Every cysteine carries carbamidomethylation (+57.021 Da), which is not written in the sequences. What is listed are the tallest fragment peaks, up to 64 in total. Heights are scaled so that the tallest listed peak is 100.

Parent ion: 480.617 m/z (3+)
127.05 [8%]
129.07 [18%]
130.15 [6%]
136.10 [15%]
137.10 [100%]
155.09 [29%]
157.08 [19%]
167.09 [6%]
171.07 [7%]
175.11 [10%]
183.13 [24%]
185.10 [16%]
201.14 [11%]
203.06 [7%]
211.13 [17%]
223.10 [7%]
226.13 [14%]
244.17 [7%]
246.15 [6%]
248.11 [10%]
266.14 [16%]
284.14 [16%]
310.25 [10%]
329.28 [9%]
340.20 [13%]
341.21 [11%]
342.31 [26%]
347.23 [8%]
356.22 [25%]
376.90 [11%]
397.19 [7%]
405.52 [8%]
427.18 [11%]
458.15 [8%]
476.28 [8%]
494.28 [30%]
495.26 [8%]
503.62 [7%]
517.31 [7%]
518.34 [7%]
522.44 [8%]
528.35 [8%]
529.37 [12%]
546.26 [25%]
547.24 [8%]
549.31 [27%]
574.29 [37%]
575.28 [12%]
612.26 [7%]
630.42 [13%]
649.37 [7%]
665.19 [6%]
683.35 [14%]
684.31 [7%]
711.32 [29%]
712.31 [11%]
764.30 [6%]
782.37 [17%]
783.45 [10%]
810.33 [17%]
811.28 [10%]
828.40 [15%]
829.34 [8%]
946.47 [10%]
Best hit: R(+10.01)PYFHVK(+8.01)PLEK(+8.01) - secure
Mods: a heavy SILAC label on R1, a heavy SILAC label on K7 and a heavy SILAC label on K11; Calculated monoisotopic mass: 1438.8295 Da; Matched intensity: 51%; Backbone bonds with an ion: 8 of 10; Protein match: Pre-mRNA-processing factor 39 (PRPF39, Q86UA1); Protein positions: 340-350; Organism: Homo sapiens; Precursor neutral mass: 1438.829 Da
Peak annotations:
y1 +K(+8.01) 155.09
y2 +E 284.14
y3 +L 397.19
y4 +P 494.28
y5 +K(+8.01) 630.42
y5^3 211.13
b3 +R(+10.01)PY 427.18
b4 +F 574.29
b5 +H 711.32
b6 +V 810.33
b7 +K(+8.01) 946.47
b8^2 +P 522.44
y1-18 137.10
y2-18 266.14
y4-18 476.28
b2-18 246.15
b5-18^2 347.23
a4 546.26
b5^2 or y6-18^2 356.22
Imm-Y 136.10
y4 M+1 495.26
b4 M+1 575.28
b5 M+1 712.31
b6 M+1 811.28

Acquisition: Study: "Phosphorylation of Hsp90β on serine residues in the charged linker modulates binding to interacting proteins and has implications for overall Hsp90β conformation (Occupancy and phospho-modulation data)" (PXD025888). The biological source of the sample is Homo sapiens. Mass spectrometer: Orbitrap Fusion. Fragments were measured at unit resolution, so match them within 0.5 m/z.